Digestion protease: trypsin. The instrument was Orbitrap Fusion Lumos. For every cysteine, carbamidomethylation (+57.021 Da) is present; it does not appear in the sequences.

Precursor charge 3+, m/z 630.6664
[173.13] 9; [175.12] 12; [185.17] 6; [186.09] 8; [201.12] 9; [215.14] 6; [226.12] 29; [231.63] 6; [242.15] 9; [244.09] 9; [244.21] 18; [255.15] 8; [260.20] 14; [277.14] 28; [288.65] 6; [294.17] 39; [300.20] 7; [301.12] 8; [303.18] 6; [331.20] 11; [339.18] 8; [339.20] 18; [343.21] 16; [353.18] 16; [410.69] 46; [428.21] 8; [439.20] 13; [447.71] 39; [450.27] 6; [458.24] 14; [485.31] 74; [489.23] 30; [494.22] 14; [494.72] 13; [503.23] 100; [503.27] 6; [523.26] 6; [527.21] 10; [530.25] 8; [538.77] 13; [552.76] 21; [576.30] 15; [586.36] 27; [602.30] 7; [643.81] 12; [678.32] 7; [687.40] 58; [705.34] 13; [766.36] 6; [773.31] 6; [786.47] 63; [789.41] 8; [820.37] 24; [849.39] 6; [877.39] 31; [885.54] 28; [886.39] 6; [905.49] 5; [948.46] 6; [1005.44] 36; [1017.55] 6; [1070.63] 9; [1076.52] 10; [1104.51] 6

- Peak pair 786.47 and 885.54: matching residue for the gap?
  With a residue mass of 99.07, valine (V) matches the gap of 99.07.

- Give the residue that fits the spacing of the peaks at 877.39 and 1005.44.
  It works out to 128.05, which fits glutamine (Q) (residue mass 128.06).

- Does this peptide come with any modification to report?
  Yes, deamidation on N7.

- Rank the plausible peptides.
  HRPANEN(+0.98)GQVVTTPQIK
How sure: 0.99
Runners-up: nothing close

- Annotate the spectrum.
  - 260.20: y2
- 485.31: y4
- 586.36: y5
- 687.40: y6
- 786.47: y7
- 885.54: y8
- 1070.63: y10
- 294.17: b2
- 231.63: b4++
- 576.30: b5
- 288.65: b5++
- 705.34: b6
- 353.18: b6++
- 820.37: b7
- 410.69: b7++
- 877.39: b8
- 439.20: b8++
- 1005.44: b9
- 503.23: b9++
- 1104.51: b10
- 552.76: b10++
- 602.30: b11++
- 277.14: b2-NH3
- 494.22: b9-H2O++
- 494.72: b9-NH3++
- 643.81: b12-H2O++
- 1076.52: a10
- 173.13: internal VT-CO
- 186.09: internal AN
- 201.12: internal VT
- 226.12: internal PQ
- 242.15: internal QI
- 244.09: internal NE
- 301.12: internal N(+0.98)GQ
- 339.20: internal PQI
- 428.21: internal TTPQ
- 527.21: internal PANEN(+0.98)